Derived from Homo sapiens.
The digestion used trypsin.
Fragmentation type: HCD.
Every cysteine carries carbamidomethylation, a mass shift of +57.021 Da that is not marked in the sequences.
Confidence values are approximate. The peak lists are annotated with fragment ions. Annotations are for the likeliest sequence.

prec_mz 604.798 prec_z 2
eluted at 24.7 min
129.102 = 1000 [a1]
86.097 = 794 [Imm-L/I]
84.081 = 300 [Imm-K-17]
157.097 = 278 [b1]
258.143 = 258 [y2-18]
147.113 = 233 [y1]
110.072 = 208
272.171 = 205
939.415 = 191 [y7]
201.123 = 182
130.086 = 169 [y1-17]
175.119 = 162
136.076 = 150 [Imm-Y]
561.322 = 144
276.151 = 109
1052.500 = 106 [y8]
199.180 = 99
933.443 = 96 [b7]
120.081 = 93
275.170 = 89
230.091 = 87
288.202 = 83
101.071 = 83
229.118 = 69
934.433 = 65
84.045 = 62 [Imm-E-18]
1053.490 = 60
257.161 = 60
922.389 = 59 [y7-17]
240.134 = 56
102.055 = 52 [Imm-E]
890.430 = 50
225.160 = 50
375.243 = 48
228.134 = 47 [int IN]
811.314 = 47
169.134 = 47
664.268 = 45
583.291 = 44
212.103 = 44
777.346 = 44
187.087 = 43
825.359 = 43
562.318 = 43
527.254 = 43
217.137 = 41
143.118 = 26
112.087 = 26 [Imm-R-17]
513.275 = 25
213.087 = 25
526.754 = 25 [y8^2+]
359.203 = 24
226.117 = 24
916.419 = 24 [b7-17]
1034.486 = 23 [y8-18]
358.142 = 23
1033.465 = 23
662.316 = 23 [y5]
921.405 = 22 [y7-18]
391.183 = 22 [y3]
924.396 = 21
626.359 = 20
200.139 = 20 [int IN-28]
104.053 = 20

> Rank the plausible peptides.
[+43.0058]-IINYRDDEK - 99%